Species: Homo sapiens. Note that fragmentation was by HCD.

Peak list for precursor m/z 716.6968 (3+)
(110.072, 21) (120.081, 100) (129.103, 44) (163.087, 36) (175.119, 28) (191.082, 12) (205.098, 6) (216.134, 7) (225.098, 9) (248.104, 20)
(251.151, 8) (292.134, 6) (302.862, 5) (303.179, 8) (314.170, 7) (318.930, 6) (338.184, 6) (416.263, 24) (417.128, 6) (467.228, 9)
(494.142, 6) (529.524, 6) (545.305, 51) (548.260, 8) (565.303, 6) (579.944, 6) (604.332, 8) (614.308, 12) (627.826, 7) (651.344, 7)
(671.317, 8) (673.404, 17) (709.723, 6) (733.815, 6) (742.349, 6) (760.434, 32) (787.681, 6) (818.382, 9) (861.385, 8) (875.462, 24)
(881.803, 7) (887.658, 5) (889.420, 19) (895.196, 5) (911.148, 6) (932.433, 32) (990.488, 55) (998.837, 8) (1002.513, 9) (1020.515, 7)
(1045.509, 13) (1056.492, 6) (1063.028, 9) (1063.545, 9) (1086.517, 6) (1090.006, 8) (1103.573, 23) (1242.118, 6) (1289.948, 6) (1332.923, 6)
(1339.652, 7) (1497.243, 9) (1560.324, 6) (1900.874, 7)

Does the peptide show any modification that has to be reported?
Yes, the peptide bears carbamylation on the N-terminus.

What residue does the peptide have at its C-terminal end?
Arginine, written R.

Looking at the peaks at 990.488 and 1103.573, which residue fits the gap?
The interval measures 113.085 and matches leucine or isoleucine (L/I), residue mass 113.084.

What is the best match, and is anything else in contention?
[+43.0058]-FGFSHLEALLDDSKELQR
Estimated probability: 0.99

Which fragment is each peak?
imm(H): 110.072
imm(F): 120.081
a1: 163.087
y1: 175.119
b1: 191.082
internal-GF: 205.098
internal-SK: 216.134
internal-SH: 225.098
b2: 248.104
internal-HL: 251.151
y2: 303.179
internal-LEA: 314.170
internal-SHL: 338.184
y3: 416.263
internal-SHLE: 467.228
y4: 545.305
y5: 673.404
y6: 760.434
b7: 861.385
y7: 875.462
b8: 932.433
y8: 990.488
b9: 1045.509
y9: 1103.573

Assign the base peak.
mz=120.081; ion=imm(F); description=the immonium ion of phenylalanine

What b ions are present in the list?
b1, b2, b7, b8 and b9.

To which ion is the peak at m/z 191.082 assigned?
The ion b1 accounts for m/z 191.082: the first residue (F), charge 1+.

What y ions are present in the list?
y1, y2, y3, y4, y5, y6, y7, y8 and y9.